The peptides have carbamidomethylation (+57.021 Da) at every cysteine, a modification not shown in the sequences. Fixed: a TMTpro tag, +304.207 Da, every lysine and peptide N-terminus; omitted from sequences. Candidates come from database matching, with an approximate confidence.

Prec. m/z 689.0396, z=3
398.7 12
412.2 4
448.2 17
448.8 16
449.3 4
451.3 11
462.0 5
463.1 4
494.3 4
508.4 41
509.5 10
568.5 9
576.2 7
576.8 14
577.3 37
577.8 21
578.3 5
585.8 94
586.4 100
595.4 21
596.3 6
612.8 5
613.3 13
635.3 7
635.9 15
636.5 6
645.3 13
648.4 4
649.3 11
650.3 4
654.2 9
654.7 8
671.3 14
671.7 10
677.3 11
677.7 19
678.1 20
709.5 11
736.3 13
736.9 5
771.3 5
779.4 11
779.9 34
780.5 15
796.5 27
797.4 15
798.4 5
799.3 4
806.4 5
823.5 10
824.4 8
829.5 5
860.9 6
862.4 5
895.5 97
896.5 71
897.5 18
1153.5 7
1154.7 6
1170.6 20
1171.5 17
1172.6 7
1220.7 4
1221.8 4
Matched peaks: y1 +K 451.3 | y2 +G 508.4 | y3 +S 595.4 | y5 +NN 823.5 | y5^2 412.2 | y8 +PSY 1170.6 | y8^2 585.8 | y9^2 +V 635.3 | b3 +NMV 649.3 | b4 +F 796.5 | b5 +V 895.5 | b5^2 448.2 | b10^2 736.3 | y5-NH3 806.4 | y8-H2O^2 576.8 | b8-H2O^2 612.8 | b11^2 or b4-NH3 779.4 | y2 13C 509.5 | y3 13C 596.3 | b3 13C 650.3 | b4 13C 797.4 | b5 13C 896.5 | y8 13C 1171.5
Ranked matches: {"NMVFVPSYNNSGK": "high"}
Precursor mass error: +0.5 ppm; Intensity explained: 51%; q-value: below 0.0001; From protein: Putative secreted protein (KY5_5925c, A0A291QHM0); Location: 215-227; Precursor neutral mass: 2064.097 Da; Order not shown by the fragments: N1-V3, P6-Y8

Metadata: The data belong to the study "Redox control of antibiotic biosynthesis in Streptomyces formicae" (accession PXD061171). Derived from Streptomyces formicae. Conditions of this sample: material: whole-cell biomass; medium: SFM agar; time: 5 days growth. The sample was digested using trypsin. How were the spectra acquired? On Orbitrap Eclipse, using CID. Low-resolution MS/MS; allow 0.5 m/z on fragment masses.